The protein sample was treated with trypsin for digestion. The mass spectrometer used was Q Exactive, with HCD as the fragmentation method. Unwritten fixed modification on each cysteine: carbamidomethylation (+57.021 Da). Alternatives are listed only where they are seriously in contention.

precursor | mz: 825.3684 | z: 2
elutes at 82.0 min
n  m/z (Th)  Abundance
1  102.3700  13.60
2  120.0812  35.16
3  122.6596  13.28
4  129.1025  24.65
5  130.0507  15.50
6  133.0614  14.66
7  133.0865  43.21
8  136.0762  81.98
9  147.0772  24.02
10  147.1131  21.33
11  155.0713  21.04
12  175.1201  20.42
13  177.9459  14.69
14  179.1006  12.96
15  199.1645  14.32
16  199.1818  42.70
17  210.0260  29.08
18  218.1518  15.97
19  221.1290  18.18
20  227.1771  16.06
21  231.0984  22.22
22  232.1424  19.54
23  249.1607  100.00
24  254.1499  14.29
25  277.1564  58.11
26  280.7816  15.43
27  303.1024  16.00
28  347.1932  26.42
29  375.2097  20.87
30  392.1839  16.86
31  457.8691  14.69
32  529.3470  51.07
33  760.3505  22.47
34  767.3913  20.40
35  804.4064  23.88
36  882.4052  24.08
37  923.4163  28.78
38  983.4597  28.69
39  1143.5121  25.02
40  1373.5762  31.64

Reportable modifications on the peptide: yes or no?
No.

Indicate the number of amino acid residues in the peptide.
Length: 14 residues.

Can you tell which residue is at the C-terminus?
Lysine (K).

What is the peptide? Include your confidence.
LYTECTDGSYIEAK (very strong, 99%)

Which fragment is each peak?
147.11 -> y1, 218.15 -> y2, 347.19 -> y3, 767.39 -> y7, 882.41 -> y8, 983.46 -> y9, 1143.51 -> y10, 1373.58 -> y12, 277.16 -> b2, 129.10 -> y1-H2O, 249.16 -> a2, 231.10 -> int TE, 136.08 -> imm. Y

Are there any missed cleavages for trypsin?
None were missed.

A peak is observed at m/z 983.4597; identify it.
m/z 983.4597 represents y9, namely the last 9 residues (TDGSYIEAK), charge 1+.